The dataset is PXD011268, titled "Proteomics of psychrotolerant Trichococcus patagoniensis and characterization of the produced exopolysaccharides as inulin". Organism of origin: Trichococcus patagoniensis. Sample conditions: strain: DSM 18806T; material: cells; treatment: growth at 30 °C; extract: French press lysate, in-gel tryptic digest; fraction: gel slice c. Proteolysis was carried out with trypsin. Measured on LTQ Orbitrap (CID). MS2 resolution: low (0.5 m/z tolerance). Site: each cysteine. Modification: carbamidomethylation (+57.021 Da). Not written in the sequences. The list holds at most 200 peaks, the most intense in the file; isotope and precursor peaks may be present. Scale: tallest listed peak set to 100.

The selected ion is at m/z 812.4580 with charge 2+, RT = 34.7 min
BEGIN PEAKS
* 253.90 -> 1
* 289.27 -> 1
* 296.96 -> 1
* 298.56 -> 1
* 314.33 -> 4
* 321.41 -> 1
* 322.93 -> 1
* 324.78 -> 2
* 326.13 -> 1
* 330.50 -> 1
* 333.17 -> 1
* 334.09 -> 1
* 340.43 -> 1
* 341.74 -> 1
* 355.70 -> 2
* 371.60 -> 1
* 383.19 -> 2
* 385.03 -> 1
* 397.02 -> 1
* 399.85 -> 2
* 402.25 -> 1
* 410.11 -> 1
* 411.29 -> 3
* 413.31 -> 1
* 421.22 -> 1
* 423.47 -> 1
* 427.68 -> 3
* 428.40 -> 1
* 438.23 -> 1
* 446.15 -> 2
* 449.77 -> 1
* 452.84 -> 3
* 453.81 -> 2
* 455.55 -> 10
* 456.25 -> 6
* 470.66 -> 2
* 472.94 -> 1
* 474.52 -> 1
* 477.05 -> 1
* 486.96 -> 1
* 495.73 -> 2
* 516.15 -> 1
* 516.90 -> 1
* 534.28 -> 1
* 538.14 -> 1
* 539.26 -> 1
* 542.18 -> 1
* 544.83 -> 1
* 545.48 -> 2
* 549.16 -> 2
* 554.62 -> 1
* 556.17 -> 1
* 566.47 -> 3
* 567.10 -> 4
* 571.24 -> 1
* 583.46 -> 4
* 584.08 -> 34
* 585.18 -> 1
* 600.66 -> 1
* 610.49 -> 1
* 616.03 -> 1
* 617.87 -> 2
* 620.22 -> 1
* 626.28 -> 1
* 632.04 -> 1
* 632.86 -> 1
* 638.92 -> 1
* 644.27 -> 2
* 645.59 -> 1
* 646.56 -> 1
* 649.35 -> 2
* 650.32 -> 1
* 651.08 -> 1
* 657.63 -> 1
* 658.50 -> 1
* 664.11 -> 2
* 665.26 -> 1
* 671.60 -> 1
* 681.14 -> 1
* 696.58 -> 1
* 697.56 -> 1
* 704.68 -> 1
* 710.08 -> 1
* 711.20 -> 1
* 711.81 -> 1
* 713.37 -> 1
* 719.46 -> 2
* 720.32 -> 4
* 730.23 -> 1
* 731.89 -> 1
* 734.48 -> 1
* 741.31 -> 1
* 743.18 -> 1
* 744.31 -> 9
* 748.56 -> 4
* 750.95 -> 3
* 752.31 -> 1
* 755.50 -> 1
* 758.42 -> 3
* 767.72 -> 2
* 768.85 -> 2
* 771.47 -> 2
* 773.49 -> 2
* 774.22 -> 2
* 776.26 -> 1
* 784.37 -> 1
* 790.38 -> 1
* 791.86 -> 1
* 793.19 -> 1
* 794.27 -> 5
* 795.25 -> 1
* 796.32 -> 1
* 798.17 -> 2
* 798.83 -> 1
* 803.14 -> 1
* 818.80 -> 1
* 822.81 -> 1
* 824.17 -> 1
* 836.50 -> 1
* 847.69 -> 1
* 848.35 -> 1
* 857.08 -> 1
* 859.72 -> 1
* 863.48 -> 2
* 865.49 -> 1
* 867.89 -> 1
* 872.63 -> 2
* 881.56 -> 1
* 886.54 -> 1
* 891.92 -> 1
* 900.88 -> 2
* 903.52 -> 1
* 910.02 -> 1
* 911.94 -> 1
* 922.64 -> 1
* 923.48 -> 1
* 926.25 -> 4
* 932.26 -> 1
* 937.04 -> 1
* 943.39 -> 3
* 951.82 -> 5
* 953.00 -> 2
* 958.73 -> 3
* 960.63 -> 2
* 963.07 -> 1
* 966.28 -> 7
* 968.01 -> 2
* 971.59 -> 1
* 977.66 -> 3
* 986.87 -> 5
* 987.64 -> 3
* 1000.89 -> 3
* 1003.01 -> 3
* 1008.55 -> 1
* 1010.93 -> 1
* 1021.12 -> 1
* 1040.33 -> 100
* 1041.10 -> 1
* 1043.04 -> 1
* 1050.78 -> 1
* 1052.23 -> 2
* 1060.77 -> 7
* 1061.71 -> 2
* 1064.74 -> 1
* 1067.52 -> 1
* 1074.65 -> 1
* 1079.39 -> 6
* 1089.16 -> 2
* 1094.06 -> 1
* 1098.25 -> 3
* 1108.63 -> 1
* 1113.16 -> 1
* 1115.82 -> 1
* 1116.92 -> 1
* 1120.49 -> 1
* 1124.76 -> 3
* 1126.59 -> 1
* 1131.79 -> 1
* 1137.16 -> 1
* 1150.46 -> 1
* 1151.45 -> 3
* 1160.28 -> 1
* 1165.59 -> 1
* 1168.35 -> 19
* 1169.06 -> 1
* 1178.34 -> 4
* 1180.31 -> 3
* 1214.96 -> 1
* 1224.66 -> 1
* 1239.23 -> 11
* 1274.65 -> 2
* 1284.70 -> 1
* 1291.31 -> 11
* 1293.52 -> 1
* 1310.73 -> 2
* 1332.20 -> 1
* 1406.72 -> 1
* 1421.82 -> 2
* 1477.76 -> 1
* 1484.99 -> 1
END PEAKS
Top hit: ALEAAQPGDIIVIDAK (confident, 99%)
Modifications: none; Theoretical neutral mass: 1622.8879 Da; Precursor mass error: +8.3 ppm; Backbone bonds with an ion: 9 of 15; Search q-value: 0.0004; Protein: Putative 4-hydroxy-4-methyl-2-oxoglutarate aldolase (C8U37_104107, A0A2T5INU6); Protein positions: 78-93
Fragment assignments:
- 446.15: y4+
- 771.47: y7+ +IIV
- 943.39: y9+ +GD
- 1040.33: y10+ +P
- 1168.35: y11+ +Q
- 1239.23: y12+ +A
- 584.08: b6+
- 966.28: b10+
- 1079.39: b11+ +I
- 1178.34: b12+ +V
- 1291.31: b13+ +I
- 926.25: y9-NH3+
- 1151.45: y11-NH3+
- 567.10: b6-NH3+
- 585.18: b6+ iso1